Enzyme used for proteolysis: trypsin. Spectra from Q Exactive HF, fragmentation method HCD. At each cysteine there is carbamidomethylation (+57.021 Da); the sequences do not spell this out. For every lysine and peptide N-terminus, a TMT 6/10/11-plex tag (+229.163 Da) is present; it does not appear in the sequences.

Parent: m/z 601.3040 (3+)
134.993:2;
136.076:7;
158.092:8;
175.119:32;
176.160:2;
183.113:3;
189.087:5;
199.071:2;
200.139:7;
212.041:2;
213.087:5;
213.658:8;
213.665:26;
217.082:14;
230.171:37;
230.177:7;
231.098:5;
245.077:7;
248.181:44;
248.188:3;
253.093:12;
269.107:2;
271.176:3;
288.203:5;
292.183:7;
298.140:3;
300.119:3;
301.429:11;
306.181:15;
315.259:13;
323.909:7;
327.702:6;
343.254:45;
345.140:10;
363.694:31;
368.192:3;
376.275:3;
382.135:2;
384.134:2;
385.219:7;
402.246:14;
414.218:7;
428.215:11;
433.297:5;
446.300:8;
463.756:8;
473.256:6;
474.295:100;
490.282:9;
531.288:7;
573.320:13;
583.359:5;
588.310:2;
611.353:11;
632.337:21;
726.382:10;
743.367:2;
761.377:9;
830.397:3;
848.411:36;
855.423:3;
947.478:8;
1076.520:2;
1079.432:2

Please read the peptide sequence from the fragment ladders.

The precursor sits at m/z 601.3040 with charge 3+, so the neutral mass is 1800.890 Da.

y ladder from the C-terminus, baseline water + proton = 19.018:
y1 175.119: +156.101 = R
y2 288.203: +113.084 = L/I
y3 402.246: +114.043 = N
y4 531.288: +129.042 = E
y5 632.337: +101.049 = T
y6 761.377: +129.040 = E
y7 848.411: +87.034 = S
y8 947.478: +99.067 = V
y9 1076.520: +129.042 = E
Mass difference, last y ion to MH+: 725.38 = a gap, left open

b ions: N-terminus first, starting mass one proton (1.007):
b1 343.254: +342.247 = L/I with the terminal +229.16
b2 474.295: +131.041 = M
b3 611.353: +137.058 = H
b4 726.382: +115.029 = D
b5 855.423: +129.041 = E

Matched peptide: IMHDEVSETENIR. Calculated mass: 1800.888 Da. These steps cannot tell L from I.

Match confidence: almost certain
Fragment matches: 158.09 = y1-NH3, 175.12 = y1, 189.09 = int(SE-CO), 199.07 = int(SE-H2O), 213.09 = int(ET-H2O), 217.08 = int(SE), 230.17 = tag ion, 231.10 = int(ET), 245.08 = int(DE), 253.09 = int(HD), 269.11 = int(MH), 271.18 = y2-NH3, 288.20 = y2, 306.18 = b3²⁺, 315.26 = a1, 343.25 = b1, 345.14 = int(TEN), 363.69 = b4²⁺, 382.14 = int(HDE), 384.13 = int(MHD), 385.22 = y3-NH3, 402.25 = y3, 428.22 = b5²⁺, 446.30 = a2, 474.30 = b2, 531.29 = y4, 583.36 = a3, 611.35 = b3, 632.34 = y5, 726.38 = b4, 743.37 = y6-H2O, 761.38 = y6, 830.40 = y7-H2O, 848.41 = y7, 855.42 = b5, 947.48 = y8, 1076.52 = y9